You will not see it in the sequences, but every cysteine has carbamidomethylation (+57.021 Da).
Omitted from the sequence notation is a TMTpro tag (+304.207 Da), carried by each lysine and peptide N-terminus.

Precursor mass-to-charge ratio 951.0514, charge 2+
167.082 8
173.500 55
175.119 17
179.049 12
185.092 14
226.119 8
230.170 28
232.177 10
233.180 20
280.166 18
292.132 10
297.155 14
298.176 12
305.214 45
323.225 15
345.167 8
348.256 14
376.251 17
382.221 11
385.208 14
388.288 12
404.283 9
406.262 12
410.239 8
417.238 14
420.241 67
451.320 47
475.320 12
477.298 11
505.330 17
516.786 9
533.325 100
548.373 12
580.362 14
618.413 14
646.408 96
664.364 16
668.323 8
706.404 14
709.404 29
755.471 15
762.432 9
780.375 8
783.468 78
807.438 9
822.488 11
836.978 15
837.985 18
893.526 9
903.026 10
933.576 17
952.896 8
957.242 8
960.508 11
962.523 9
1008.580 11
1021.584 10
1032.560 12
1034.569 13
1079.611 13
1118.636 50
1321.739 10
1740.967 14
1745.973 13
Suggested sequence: DLIHPQAIEEK (confidence 99%)
Mods: only the fixed ones | Monoisotopic mass: 1900.0915 Da | Bonds covered: 10 of 10 | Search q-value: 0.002 | Protein match: Arginyl-tRNA--protein transferase 1 (Ate1, A0A8I6AL43) | Position in protein: 169-179 | Species: Rattus norvegicus | Measured neutral mass: 1900.088 Da | Order taken from the database: none
Explained peaks: y1 +K at 451.32, y2 +E at 580.36, y3 +E at 709.40, y4 +I at 822.49, y5 +A at 893.53, y6 +Q at 1021.58, y7 +P at 1118.64, b1 +D at 420.24, b2 +L at 533.33, b3 +I at 646.41, b4 +H at 783.47, b6 +PQ at 1008.58, b7 +A at 1079.61, b9 +IE at 1321.74, a2 at 505.33, a3 at 618.41, a4 at 755.47, internal-PQ at 226.12, internal-PQA at 297.16, internal-PQAI at 410.24, internal-PQAIEE at 668.32, intact tag at 305.21

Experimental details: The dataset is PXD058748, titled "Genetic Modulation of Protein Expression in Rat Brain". Derived from Rattus norvegicus. The sample: material: whole brain. The peptides come from proteins digested with trypsin. The fragmentation method was HCD, and the measurements were made on Orbitrap Fusion.